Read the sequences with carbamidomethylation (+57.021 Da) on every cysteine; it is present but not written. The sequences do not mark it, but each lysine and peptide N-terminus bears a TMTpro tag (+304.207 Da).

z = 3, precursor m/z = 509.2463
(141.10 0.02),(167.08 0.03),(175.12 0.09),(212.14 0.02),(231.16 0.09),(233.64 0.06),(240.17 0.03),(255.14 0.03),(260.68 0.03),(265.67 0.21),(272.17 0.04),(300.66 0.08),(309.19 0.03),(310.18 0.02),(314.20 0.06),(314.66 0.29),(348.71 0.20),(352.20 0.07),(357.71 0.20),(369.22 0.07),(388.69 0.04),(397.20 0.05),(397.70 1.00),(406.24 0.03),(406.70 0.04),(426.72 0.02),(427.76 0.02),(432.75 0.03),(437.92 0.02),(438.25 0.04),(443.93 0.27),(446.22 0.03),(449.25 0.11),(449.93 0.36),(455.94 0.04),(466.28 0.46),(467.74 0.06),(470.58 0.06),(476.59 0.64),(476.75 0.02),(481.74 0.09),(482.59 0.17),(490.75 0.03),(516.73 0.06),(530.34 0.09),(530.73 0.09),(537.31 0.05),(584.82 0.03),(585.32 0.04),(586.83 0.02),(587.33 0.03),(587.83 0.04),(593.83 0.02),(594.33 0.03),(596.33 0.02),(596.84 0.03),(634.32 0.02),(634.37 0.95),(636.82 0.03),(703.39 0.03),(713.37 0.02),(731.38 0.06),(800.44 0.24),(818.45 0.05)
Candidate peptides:
1. RS(ph)PS(ph)PAPPPR - 99%
Mods: phosphorylation on S2 and phosphorylation on S4 | Chemical formula: C54[13C]7H103N17[15N]2O22P2 | Theoretical neutral mass: 1524.7176 Da | Precursor mass error: -0.3 ppm | Bond coverage: 8 of 9 | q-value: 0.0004 | Protein match: Serine/arginine repetitive matrix protein 1 (SRRM1, Q8IYB3) | Protein positions: 559-568
Ion assignments: {"y1": 175.12, "b1++": 231.16, "y4++": 233.64, "y2-NH3": 255.14, "b2-H3PO4++": 265.67, "y2": 272.17, "b3-H3PO4++": 314.20, "b2++": 314.66, "y3-NH3": 352.20, "y3": 369.22, "b4-H3PO4++": 397.70, "b5-H3PO4++": 446.22, "y4-NH3": 449.25, "y4": 466.28, "p-H3PO4+++": 476.59, "b6-H3PO4++": 481.74, "b2-H3PO4": 530.34, "b6++": 530.73, "y5": 537.31, "y6": 634.37, "y7-H3PO4": 703.39, "y8-H3PO4": 800.44}

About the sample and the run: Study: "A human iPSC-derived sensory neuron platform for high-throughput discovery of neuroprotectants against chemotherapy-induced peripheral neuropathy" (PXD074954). The sample is from Homo sapiens. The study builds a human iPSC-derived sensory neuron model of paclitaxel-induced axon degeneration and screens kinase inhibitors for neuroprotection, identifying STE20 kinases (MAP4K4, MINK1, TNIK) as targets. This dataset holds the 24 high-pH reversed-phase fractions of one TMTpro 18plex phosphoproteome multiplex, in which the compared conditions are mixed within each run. Experimental condition: run type: fraction series; extract: Fe-NTA phosphopeptide enrichment; fraction: 17. For digestion, trypsin was used. Note that the data were acquired on Orbitrap Ascend with HCD fragmentation.